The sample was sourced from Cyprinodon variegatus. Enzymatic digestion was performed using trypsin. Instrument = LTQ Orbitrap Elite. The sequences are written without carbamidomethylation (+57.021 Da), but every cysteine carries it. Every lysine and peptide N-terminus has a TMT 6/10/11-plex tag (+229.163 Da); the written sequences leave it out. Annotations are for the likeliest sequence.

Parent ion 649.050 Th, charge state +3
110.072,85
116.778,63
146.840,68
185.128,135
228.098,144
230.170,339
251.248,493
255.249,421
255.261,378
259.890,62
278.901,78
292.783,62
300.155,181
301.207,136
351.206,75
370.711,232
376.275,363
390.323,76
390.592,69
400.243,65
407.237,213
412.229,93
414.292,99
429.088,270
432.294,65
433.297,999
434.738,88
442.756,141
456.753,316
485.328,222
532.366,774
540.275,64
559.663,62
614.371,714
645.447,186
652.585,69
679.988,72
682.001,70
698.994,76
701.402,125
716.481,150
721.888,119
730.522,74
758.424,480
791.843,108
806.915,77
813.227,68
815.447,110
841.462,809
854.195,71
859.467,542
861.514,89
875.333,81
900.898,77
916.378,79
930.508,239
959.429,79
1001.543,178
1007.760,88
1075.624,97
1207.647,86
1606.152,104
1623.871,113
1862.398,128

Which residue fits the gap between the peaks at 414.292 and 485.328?
With a residue mass of 71.037, alanine (A) matches the gap of 71.036.

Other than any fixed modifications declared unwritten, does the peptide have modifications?
Modifications to report: none.

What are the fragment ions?
| m/z | ion |
|---|---|
| 376.28 | y1 +K |
| 433.30 | y2 +G |
| 532.37 | y3 +V |
| 645.45 | y4 +L |
| 716.48 | y5 +A |
| 301.21 | b1 +A |
| 414.29 | b2 +I |
| 485.33 | b3 +A |
| 614.37 | b4 +E |
| 701.40 | b5 +S |
| 758.42 | b6 +G |
| 859.47 | b7 +T |
| 930.51 | b8 +A |
| 1001.54 | b9 +A |
| 841.46 | b7-18 |
| 185.13 | int. IA |
| 300.16 | int. ALD |
| 230.17 | cleaved tag |

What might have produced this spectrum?
AIAESGTAALDALVGK (confidence 99%)

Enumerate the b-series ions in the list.
b1, b2, b3, b4, b5, b6, b7, b8 and b9.

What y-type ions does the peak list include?
y1, y2, y3, y4 and y5.

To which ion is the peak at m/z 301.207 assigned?
Peak at m/z 301.207, assigned b1: the first residue (A), charge 1+.

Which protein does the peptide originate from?
Liver carboxylesterase 2-like (A0A3Q2CHP4), residues 248 to 263.